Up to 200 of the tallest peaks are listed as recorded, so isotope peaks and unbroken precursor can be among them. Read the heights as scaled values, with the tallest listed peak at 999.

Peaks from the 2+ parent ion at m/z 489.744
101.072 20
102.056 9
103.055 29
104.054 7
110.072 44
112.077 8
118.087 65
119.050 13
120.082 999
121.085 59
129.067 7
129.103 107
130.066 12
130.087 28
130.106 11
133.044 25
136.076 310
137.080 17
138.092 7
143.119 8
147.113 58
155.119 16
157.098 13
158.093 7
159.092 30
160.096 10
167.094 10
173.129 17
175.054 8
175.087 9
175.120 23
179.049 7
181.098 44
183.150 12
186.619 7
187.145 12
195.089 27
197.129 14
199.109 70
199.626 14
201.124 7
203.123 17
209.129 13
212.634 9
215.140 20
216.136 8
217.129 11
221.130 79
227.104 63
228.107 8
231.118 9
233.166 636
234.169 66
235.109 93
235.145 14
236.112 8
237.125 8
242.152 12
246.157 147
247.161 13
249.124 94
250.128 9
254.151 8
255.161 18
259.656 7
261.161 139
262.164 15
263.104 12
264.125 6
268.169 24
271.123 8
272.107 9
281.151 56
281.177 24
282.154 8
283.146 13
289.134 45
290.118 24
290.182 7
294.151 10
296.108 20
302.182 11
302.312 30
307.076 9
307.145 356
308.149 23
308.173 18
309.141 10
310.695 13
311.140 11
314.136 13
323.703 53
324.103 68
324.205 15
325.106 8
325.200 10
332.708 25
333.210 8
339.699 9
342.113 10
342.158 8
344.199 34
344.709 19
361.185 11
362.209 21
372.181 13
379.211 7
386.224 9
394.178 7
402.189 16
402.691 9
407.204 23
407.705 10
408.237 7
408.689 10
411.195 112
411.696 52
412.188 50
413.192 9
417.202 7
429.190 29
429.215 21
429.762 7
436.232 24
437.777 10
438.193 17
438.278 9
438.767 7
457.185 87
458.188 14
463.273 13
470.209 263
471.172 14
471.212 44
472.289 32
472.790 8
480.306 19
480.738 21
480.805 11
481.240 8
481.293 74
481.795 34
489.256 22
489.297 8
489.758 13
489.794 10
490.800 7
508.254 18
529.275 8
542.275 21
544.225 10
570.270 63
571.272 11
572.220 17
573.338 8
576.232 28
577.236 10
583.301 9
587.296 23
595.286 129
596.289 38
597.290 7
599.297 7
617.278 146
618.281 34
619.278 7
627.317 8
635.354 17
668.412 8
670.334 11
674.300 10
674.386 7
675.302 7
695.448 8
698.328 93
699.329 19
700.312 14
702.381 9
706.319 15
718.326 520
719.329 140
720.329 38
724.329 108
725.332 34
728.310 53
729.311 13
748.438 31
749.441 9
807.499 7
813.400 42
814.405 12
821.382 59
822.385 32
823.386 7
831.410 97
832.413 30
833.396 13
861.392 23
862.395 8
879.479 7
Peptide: FLTFYC[Carbamidomethyl]K (prob. 99%)
Modifications: carbamidomethylation on C6; Elemental formula: C48H67N9O11S; Share of listed intensity explained: 61%; Cleavages seen: 6 of 6; Taxon: Bos taurus; Precursor neutral mass: 977.473 Da
Identified fragments:
| m/z | ion |
|---|---|
| 120.082 | imm. F |
| 121.085 | imm. F M+1 |
| 129.103 | y1-18 |
| 130.087 | y1-17 |
| 130.106 | y1-18 M+1 |
| 133.044 | imm. C(cam) |
| 136.076 | imm. Y |
| 137.080 | imm. Y M+1 |
| 147.113 | y1 |
| 187.145 | int. LT-28 |
| 197.129 | int. LT-18 |
| 215.140 | int. LT |
| 221.130 | int. TF-28 |
| 233.166 | a2 |
| 234.169 | a2 M+1 |
| 249.124 | int. TF |
| 250.128 | int. TF M+1 |
| 261.161 | b2 |
| 262.164 | b2 M+1 |
| 283.146 | int. FY-28 |
| 289.134 | y2-18 |
| 290.118 | y2-17 |
| 296.108 | int. YC[Carbamidomethyl]-28 |
| 307.145 | y2 |
| 308.149 | y2 M+1 |
| 309.141 | y4^2 |
| 311.140 | int. FY |
| 324.103 | int. YC[Carbamidomethyl] |
| 325.106 | int. YC[Carbamidomethyl] M+1 |
| 344.199 | b3-18 |
| 362.209 | b3 |
| 394.178 | int. TFY-18 |
| 407.204 | y6-18^2 |
| 407.705 | y6-18^2 M+1 |
| 412.188 | int. TFY |
| 413.192 | int. TFY M+1 |
| 470.209 | y3 |
| 471.172 | int. FYC[Carbamidomethyl] |
| 471.212 | y3 M+1 |
| 480.738 | precursor-18^2 |
| 481.240 | precursor-18^2 M+1 |
| 572.220 | int. TFYC[Carbamidomethyl] |
| 617.278 | y4 |
| 618.281 | y4 M+1 |
| 619.278 | y4 M+2 |
| 700.312 | y5-18 |
| 718.326 | y5 |
| 719.329 | y5 M+1 |
| 720.329 | y5 M+2 |
| 813.400 | y6-18 |
| 814.405 | y6-18 M+1 |
| 831.410 | y6 |
| 832.413 | y6 M+1 |

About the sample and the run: The sample material stems from Bos taurus. Pooled oocytes lysed in 8 M urea, reduced, alkylated, trypsin digested, desalted on Oasis HLB; nanoAcquity UPLC with a T3 HSS C18 column and a 155 min gradient; Q Exactive HF, DDA Top20. The sample: material: in vitro matured oocytes (pool of 200). Enzymatic digestion was performed using trypsin.